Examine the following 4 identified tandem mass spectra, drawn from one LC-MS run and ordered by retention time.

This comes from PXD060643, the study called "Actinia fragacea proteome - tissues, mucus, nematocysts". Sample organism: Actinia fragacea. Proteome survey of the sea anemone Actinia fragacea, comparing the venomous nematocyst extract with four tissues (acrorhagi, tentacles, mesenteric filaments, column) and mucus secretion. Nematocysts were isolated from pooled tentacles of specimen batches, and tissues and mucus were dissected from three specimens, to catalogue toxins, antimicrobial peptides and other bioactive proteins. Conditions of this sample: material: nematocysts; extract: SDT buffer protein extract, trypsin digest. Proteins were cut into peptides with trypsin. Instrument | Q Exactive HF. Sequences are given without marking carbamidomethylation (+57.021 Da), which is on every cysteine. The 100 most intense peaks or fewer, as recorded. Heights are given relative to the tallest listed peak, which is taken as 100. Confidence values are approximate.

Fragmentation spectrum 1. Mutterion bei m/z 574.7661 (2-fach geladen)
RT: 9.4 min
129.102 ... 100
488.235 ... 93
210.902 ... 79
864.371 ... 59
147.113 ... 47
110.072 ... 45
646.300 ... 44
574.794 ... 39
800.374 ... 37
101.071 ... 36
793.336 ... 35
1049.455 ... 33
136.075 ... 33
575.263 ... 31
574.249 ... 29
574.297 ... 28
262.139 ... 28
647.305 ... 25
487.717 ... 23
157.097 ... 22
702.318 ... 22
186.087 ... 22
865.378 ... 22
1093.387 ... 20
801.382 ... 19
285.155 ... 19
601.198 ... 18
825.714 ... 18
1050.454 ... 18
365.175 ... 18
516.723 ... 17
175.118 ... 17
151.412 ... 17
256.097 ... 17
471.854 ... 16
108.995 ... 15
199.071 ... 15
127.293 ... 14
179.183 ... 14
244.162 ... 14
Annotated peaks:
ion	m/z
y1	147.113
y2	262.139
y4	488.235
y6	646.300
y7	793.336
y8	864.371
y10	1049.455
b2	157.097
b3	285.155
y8-CH4SO	800.374
y9-H2O++	487.717
y10-NH3++	516.723
a2	129.102
GQ internal	186.087
Imm-Q	101.071
y6 isotope	647.305
y8-CH4SO isotope	801.382
y8 isotope	865.378
y10 isotope	1050.454
Suggested sequence: VGQAM[+15.9949]ASPEDK
Match probability: 99%
Not ruled out: nothing close
Mods: oxidation on M5; Error: -0.3 ppm; Bonds covered: 8 of 10; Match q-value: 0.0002; Precursor neutral mass: 1147.518 Da; Stretches of unproven order: A6-S7, P8-E9

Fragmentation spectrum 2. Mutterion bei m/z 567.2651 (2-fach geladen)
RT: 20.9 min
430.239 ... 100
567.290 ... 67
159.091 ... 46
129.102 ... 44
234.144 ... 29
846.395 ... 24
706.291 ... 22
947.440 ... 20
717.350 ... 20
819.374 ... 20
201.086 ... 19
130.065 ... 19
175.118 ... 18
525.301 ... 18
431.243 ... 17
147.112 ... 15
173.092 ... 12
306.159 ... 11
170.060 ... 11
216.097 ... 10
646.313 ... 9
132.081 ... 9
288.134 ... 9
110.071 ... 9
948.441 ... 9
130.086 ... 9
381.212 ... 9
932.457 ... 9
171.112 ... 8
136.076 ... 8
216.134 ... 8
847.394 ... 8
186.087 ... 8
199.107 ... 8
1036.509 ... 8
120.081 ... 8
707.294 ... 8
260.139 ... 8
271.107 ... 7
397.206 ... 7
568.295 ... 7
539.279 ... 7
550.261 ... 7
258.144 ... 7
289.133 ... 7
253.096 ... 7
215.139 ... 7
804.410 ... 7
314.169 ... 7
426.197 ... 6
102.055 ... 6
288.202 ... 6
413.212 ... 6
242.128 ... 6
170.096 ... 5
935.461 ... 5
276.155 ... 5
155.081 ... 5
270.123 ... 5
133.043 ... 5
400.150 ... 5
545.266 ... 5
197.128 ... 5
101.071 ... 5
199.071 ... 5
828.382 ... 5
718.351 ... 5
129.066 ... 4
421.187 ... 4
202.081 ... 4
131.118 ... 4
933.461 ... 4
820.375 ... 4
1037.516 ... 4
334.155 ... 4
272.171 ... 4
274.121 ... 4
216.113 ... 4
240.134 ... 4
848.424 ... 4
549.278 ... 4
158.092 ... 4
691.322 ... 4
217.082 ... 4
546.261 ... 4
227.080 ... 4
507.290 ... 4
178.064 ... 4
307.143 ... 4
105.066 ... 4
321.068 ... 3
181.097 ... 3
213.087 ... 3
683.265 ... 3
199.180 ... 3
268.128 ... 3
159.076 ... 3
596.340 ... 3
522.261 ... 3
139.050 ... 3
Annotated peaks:
ion	m/z
y1	175.118
y4	430.239
y5	545.266
y6	646.313
y7	717.350
y8	846.395
y9	947.440
b2	288.134
y1-NH3	158.092
y4-NH3	413.212
y8-H2O	828.382
b2-H2O	270.123
a2	260.139
Imm-E	102.055
Imm-W	159.091
y4 isotope	431.243
y7 isotope	718.351
y8 isotope	847.394
y9 isotope	948.441
Suggested sequence: WTEATDPSAR
Match probability: 99%
Not ruled out: nothing close
Mods: none; Error: +0.7 ppm; Bonds covered: 7 of 9; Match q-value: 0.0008; Precursor neutral mass: 1132.516 Da; Stretches of unproven order: P7-A9

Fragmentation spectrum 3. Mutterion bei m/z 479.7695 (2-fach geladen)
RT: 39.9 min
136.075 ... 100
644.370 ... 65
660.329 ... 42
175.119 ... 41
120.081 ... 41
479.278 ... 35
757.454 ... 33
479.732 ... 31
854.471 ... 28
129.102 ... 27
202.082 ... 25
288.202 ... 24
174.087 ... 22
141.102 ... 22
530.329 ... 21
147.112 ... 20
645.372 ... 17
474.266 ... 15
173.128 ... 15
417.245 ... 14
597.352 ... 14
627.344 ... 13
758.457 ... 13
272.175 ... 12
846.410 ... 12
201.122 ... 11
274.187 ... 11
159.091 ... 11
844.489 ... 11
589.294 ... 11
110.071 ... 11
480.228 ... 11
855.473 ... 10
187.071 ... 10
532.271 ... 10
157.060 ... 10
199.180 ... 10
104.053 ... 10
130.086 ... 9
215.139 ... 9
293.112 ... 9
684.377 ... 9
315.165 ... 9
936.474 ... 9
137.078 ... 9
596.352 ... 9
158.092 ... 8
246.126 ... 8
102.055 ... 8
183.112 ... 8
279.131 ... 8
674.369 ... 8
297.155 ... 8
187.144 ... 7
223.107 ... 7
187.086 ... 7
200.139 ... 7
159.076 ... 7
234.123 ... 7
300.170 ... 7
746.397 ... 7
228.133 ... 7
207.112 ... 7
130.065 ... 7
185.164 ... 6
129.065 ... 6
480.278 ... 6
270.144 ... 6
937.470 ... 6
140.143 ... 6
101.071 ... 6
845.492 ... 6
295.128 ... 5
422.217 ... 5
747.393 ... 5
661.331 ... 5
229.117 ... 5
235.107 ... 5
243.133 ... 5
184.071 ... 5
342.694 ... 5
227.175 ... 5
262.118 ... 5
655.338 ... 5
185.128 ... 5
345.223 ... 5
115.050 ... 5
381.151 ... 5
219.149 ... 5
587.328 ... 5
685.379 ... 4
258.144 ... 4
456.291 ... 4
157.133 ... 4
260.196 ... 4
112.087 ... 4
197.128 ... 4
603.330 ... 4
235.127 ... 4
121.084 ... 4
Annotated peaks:
ion	m/z
y1	175.119
y2	288.202
y3	417.245
y4	530.329
y5	644.370
y6	757.454
y7	844.489
b2	202.082
b3	315.165
y1-NH3	158.092
y5-NH3	627.344
b2-H2O	184.071
b3-H2O	297.155
a2	174.087
Imm-E	102.055
Imm-R-NH3	112.087
y5 isotope	645.372
y6 isotope	758.457
y7 isotope	845.492
Suggested sequence: NSLNLELR
Match probability: 99%
Not ruled out: nothing close
Mods: none; Error: +0.1 ppm; Bonds covered: 7 of 7; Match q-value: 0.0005; Precursor neutral mass: 957.524 Da; Stretches of unproven order: none

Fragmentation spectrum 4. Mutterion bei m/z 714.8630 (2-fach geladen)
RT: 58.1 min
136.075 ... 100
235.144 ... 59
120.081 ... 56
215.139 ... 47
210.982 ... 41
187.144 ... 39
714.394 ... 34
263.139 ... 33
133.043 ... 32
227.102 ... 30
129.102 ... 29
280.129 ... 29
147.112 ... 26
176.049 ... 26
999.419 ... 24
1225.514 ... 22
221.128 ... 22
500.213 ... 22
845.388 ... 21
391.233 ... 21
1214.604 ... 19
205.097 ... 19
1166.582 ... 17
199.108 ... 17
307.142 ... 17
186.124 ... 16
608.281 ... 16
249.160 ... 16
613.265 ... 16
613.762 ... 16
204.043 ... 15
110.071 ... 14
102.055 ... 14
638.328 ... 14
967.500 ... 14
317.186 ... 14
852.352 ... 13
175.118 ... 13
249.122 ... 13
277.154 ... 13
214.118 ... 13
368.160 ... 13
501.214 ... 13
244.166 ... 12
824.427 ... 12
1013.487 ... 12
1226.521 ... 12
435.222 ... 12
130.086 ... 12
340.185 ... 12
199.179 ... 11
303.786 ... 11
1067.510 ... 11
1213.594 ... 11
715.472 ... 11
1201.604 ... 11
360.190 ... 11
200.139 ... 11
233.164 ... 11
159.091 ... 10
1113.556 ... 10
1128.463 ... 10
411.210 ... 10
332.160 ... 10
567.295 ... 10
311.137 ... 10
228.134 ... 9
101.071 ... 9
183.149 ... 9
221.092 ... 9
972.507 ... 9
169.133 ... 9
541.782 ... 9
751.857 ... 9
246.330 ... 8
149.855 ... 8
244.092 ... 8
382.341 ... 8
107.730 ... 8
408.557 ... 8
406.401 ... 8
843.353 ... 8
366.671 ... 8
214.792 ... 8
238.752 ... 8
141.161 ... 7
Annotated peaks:
ion	m/z
y1	147.112
y2	307.142
y4	567.295
y5	638.328
y7	824.427
y9	1067.510
y10	1166.582
b2	263.139
y1-H2O	129.102
y1-NH3	130.086
b8-NH3	845.388
a2	235.144
Imm-Q	101.071
Imm-F	120.081
Imm-C(cam)	133.043
Imm-Y	136.075
Suggested sequence: YVVDQSVAFLCK
Match probability: 99%
Not ruled out: nothing close
Mods: only the fixed ones; Error: -0.3 ppm; Bonds covered: 7 of 11; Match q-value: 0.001; Precursor neutral mass: 1427.711 Da; Stretches of unproven order: Y1-V2, D4-Q5, S6-V7, F9-L10